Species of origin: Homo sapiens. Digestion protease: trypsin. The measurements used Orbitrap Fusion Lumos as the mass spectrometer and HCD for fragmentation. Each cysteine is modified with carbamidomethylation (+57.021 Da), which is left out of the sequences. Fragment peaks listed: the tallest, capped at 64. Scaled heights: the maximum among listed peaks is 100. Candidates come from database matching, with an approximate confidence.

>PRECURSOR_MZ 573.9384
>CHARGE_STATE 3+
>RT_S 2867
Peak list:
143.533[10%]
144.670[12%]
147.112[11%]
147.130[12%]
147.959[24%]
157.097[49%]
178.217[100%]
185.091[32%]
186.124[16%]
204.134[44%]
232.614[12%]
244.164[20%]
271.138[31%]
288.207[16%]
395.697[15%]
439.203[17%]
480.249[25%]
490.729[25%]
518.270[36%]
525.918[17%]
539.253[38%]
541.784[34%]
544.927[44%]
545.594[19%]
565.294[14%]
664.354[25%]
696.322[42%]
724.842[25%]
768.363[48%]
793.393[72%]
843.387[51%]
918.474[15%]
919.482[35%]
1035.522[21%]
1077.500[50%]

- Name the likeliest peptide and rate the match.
  SPSK(gg)EPHFTDFEGK
Confidence: confident, 99%

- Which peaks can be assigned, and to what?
  y1+ 147.11 | a2+ 157.10 | b2+ 185.09 | y2-H2O+ 186.12 | y2+ 204.13 | y4+ 480.25 | y8++ 490.73 | y9++ 539.25 | y13+++ 544.93 | y6+ 696.32 | y11++ 724.84 | y12++ 768.36 | y7+ 843.39 | y9+ 1077.50